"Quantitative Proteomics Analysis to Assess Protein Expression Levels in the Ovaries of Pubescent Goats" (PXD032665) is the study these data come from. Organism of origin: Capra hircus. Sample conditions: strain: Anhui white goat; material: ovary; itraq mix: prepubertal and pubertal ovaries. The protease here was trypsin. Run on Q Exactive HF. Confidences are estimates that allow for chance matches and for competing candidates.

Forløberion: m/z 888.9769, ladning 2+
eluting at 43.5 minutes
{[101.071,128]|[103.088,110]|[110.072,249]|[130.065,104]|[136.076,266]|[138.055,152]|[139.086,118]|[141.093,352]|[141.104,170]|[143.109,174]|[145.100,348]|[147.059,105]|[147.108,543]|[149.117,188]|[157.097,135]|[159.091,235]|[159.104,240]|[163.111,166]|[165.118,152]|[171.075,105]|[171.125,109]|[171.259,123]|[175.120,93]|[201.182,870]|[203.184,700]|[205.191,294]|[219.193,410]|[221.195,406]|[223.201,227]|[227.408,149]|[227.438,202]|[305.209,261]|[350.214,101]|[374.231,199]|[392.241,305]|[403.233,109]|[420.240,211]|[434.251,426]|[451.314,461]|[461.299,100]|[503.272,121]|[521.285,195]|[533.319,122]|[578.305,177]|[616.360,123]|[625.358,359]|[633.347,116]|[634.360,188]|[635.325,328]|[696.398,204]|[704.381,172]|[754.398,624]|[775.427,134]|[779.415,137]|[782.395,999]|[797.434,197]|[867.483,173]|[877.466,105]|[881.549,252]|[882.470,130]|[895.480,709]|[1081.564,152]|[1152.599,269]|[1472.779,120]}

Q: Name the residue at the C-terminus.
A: K, that is, lysine.

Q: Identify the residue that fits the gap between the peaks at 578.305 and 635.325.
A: The spacing comes out at 57.020. That corresponds to glycine (G), residue mass 57.021.

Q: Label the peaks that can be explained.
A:
y1 +K(itraq8)	451.314
y2 +C(pam)	625.358
y3 +A	696.398
y4 +W	882.470
b1 +(itraq8)-S	392.241
b2 +E	521.285
b3 +G	578.305
b4 +G	635.325
b5 +F	782.395
b6 +I	895.480
b7 +W	1081.564
b8 +A	1152.599
b2-H2O	503.272
b6-H2O	877.466
a5	754.398
a6	867.483
imm(W)	159.091
whole tag	305.209

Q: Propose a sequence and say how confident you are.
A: (itraq8)-SEGGFIWAC(pam)K(itraq8)
ID confidence: 90%
Alternatives: none

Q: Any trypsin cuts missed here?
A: There are none.

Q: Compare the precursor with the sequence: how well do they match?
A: The error is -5.5 ppm relative to the theoretical m/z of 888.9818.

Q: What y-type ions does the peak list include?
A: y1, y2, y3 and y4.

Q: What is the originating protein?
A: Isocitrate dehydrogenase [NADP] (IDH1, A0A452F4R6), residues 261 to 270; it is shared, with other genes numbering 1.